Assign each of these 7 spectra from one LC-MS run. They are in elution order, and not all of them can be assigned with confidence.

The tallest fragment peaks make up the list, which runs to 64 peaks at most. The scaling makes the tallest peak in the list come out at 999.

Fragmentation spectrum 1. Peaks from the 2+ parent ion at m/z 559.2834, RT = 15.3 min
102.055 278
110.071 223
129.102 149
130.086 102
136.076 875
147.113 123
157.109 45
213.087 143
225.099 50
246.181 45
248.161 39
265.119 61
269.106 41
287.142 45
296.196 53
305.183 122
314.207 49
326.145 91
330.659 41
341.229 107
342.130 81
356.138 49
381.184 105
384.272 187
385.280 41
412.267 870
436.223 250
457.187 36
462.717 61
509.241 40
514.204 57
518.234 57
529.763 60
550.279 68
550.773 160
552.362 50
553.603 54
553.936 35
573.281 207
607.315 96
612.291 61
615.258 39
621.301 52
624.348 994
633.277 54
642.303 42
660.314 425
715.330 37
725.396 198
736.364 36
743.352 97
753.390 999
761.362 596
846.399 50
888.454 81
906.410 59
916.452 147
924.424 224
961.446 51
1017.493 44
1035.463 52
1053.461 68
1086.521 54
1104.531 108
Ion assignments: 961.446 -> y9 | 846.399 -> b8 | 157.109 -> y1-18 | 550.279 -> prec-18^2+ | 550.773 -> prec-17^2+ | 102.055 -> E immonium
Sequence: RPVEGFGCPR
Reliability: low
Looks chimeric with: RIAAPDEYTSHMGTK, charge 3, m/z 559.61; its peaks: 147.113 -> y1 | 248.161 -> y2 | 305.183 -> y3 | 341.229 -> b3 | 412.267 -> b4 | 436.223 -> y4 | 573.281 -> y5 | 624.348 -> b6 | 660.314 -> y6 | 753.390 -> b7 | 761.362 -> y7 | 916.452 -> b8 | 924.424 -> y8 | 1053.461 -> y9 | 1104.531 -> b10

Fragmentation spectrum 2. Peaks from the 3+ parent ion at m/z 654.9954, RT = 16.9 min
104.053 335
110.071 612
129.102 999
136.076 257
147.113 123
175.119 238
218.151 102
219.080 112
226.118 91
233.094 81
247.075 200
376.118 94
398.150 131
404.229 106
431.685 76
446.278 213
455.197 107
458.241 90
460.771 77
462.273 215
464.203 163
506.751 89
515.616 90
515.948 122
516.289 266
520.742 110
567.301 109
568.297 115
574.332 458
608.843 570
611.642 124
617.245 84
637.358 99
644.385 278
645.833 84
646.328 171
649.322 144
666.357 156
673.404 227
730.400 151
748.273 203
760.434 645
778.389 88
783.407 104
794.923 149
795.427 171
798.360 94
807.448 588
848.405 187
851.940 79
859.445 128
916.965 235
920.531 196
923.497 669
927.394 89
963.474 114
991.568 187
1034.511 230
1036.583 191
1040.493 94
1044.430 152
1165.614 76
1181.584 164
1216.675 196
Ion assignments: 175.119 -> y1 +R | 446.278 -> y4 +ATV | 574.332 -> y5 +Q | 673.404 -> y6 +V | 760.434 -> y7 +S | 923.497 -> y8 +Y | 1036.583 -> y9 +I | 1165.614 -> y10 +E | 783.407 -> y14^2+ | 851.940 -> y15^2+ +H | 398.150 -> b3 +MEH | 798.360 -> b7 | 927.394 -> b8 +E | 464.203 -> b8^2+ | 1040.493 -> b9 +I | 520.742 -> b9^2+ | 455.197 -> b8-18^2+ | 233.094 -> a2 | 649.322 -> prec-17^3+ | 104.053 -> M immonium | 110.071 -> H immonium | 136.076 -> Y immonium
Sequence: MEHASNKEIYSVQATVR
Reliability: high
PTMs: none | Formula: C83H135N25O28S | Share of listed intensity explained: 40% | Bonds covered: 10 of 16 | Residues whose order the peaks leave open: M1-E2, A4-K7, A14-V16

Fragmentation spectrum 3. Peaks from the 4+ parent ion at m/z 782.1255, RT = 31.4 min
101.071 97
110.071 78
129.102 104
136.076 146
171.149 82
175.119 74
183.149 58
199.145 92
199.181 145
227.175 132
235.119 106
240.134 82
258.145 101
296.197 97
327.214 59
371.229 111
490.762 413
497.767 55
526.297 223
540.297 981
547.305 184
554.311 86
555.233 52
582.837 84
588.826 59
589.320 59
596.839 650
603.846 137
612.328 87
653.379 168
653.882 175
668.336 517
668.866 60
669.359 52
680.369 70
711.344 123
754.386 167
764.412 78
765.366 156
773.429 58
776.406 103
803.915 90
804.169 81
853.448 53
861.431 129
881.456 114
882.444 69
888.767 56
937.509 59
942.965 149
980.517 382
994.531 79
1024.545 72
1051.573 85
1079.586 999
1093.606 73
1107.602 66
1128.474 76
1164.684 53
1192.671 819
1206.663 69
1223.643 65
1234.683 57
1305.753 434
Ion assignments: 861.431 -> y16^2+ | 942.965 -> y17^2+ +Y | 1128.474 -> b10 | 129.102 -> y1-18 | 101.071 -> Q immonium | 110.071 -> H immonium | 136.076 -> Y immonium
Sequence: NSFDPHMDALLYGETLSHQNANHSVSLK
Reliability: low

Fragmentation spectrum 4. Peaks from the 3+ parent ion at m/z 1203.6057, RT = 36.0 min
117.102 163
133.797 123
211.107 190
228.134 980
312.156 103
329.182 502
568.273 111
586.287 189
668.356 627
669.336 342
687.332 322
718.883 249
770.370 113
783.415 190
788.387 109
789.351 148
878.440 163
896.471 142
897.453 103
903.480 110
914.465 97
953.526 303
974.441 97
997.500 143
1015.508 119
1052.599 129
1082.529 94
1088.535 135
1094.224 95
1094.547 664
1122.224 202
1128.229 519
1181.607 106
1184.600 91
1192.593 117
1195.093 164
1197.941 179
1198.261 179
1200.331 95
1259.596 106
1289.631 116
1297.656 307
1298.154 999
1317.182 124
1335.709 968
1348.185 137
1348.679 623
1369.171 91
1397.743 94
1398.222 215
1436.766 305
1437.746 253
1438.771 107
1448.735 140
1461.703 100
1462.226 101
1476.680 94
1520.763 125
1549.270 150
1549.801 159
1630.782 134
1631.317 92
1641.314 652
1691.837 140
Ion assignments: 783.415 -> y6 | 953.526 -> y8 +GI | 1052.599 -> y9 +V | 1335.709 -> y12 +PGE | 668.356 -> y12^2+ | 1436.766 -> y13 +T | 718.883 -> y13^2+ | 903.480 -> y17^2+ | 1297.656 -> y24^2+ | 1348.185 -> y25^2+ +T | 228.134 -> b2 +VQ | 329.182 -> b3 +T | 914.465 -> b10 | 1015.508 -> b11 +T | 211.107 -> b2-17 | 312.156 -> b3-17 | 997.500 -> b11-18 | 1094.547 -> b12-18 | 1197.941 -> prec-17^3+
Sequence: VQTPSGGSTVTPNGEIYDGQALTPGEVGISYVMRK
Reliability: fairly high
PTMs: none | Formula: C156H250N42O54S | Share of listed intensity explained: 42% | Bonds covered: 10 of 34 | Residues whose order the peaks leave open: V1-Q2, P4-V10, P12-D18, G19-L22, P24-E26, G28-I29, S30-K35

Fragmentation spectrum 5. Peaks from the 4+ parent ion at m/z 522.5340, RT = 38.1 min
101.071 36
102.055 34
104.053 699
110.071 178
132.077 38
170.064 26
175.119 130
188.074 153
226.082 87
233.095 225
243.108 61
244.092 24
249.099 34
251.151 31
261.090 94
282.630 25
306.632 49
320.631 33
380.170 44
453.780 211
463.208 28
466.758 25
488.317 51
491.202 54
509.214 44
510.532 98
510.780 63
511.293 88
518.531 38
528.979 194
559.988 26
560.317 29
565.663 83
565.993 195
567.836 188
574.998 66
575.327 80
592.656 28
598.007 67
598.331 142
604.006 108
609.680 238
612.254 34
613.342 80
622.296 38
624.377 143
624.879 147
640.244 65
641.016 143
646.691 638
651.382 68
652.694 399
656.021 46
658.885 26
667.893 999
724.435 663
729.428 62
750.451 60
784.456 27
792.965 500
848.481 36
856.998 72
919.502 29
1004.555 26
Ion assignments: 175.119 -> y1 +R | 488.317 -> y4 +TVL | 651.382 -> y5 +Y | 750.451 -> y6 +V | 453.780 -> y7^2+ +R | 511.293 -> y8^2+ +D | 567.836 -> y9^2+ +L | 624.377 -> y10^2+ +L | 667.893 -> y11^2+ +S | 724.435 -> y12^2+ +L | 792.965 -> y13^2+ +H | 528.979 -> y13^3+ | 856.998 -> y14^2+ +Q | 609.680 -> y15^3+ +N | 652.694 -> y16^3+ +E | 261.090 -> b2 +ME | 320.631 -> b5^2+ +NQH | 1004.555 -> y8-17 | 658.885 -> y11-18^2+ | 784.456 -> y13-17^2+ | 848.481 -> y14-17^2+ | 233.095 -> a2 | 226.082 -> int EN-18 | 243.108 -> int NQ | 244.092 -> int EN | 251.151 -> int HL | 380.170 -> int NQH | 509.214 -> int ENQH | 101.071 -> Q immonium | 102.055 -> E immonium | 104.053 -> M immonium | 110.071 -> H immonium | 624.879 -> y10^2+ 13C
Sequence: MENQHLSLLDRVYTVLR
Reliability: high
PTMs: none | Formula: C91H151N27O27S | Share of listed intensity explained: 69% | Bonds covered: 14 of 16 | Residues whose order the peaks leave open: T14-L16

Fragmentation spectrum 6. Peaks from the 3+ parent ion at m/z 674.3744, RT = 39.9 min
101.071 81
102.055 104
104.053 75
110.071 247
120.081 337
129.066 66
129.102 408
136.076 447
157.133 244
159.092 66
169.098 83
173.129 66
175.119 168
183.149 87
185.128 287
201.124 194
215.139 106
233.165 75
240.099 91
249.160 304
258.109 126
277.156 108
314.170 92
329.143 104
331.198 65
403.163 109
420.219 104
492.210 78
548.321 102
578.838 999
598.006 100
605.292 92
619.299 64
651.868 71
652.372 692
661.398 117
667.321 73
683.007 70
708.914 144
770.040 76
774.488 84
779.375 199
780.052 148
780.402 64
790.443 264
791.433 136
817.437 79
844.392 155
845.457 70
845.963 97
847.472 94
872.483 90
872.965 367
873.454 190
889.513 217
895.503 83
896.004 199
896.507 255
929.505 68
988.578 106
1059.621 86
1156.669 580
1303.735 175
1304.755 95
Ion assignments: 175.119 -> y1 +R | 420.219 -> y4 +SGT | 548.321 -> y5 +K | 661.398 -> y6 +L | 331.198 -> y6^2+ | 774.488 -> y7 +I | 889.513 -> y8 +D | 988.578 -> y9 +V | 1059.621 -> y10 +A | 1156.669 -> y11 +P | 578.838 -> y11^2+ | 1303.735 -> y12 +F | 652.372 -> y12^2+ | 708.914 -> y13^2+ +I | 790.443 -> y14^2+ +Y | 185.128 -> b2 +IA | 314.170 -> b3 +E | 605.292 -> b5 +QY | 872.483 -> y8-17 | 845.963 -> y15-17^2+ | 157.133 -> a2 | 169.098 -> int PA | 240.099 -> int EQ-18 | 249.160 -> int YI-28 | 258.109 -> int EQ | 277.156 -> int YI | 329.143 -> int AEQ | 492.210 -> int AEQY | 101.071 -> Q immonium | 102.055 -> E immonium | 120.081 -> F immonium | 136.076 -> Y immonium
Sequence: IAEQYIFPAVDILKSGTR
Reliability: high
PTMs: none | Formula: C93H149N23O27 | Share of listed intensity explained: 62% | Bonds covered: 14 of 17 | Residues whose order the peaks leave open: I1-A2, S15-T17

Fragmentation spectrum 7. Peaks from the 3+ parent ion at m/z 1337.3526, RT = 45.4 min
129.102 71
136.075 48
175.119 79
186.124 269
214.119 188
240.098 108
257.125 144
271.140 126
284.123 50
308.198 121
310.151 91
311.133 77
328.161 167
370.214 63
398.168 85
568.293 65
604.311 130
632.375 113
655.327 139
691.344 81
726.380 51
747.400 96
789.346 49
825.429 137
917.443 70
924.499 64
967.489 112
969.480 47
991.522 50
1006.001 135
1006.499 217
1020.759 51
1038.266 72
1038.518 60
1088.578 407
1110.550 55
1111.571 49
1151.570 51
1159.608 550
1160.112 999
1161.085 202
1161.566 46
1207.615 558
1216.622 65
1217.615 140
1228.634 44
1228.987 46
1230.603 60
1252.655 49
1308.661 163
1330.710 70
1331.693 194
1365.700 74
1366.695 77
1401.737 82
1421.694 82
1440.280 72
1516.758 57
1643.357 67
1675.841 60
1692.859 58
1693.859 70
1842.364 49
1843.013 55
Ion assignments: 175.119 -> y1 +R | 632.375 -> y5 | 747.400 -> y6 +D | 991.522 -> y8 +ML | 1088.578 -> y9 +P | 1217.615 -> y10 +E | 1330.710 -> y11 +L | 1401.737 -> y12 +A | 1516.758 -> y13 +D | 1006.001 -> y17^2+ | 1159.608 -> y20^2+ +PPL | 257.125 -> b2 +QQ | 328.161 -> b3 +A | 726.380 -> b7 | 1692.859 -> b16 | 1207.615 -> y21-17^2+ | 240.098 -> b2-17 | 310.151 -> b3-18 | 311.133 -> b3-17 | 1675.841 -> b16-17 | 1331.693 -> prec-17^3+ | 186.124 -> int GK | 308.198 -> int LPP | 136.075 -> Y immonium | 1006.499 -> y17^2+ 13C | 1160.112 -> y20^2+ 13C | 1693.859 -> b16 13C
Sequence: QQAPSTIGYADGKYVLPPLPYAYDALEPMLDEKTVR
Reliability: fairly high
PTMs: none | Formula: C183H281N43O56S | Share of listed intensity explained: 63% | Bonds covered: 14 of 35 | Residues whose order the peaks leave open: P4-I7, G8-L16, P17-L19, P20-Y23, M29-L30, E32-V35

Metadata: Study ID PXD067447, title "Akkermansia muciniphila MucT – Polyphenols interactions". The material is from Akkermansia muciniphila ATCC BAA-835. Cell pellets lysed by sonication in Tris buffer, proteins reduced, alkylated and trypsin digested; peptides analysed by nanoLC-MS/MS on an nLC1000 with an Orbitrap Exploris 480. Experimental condition: strain: MucT (ATCC BAA-835); material: cells; medium: basal medium; treatment: vehicle control; time: 12 h. The peptides result from digestion with trypsin. Precursors were fragmented using HCD; instrument: Orbitrap Exploris 480.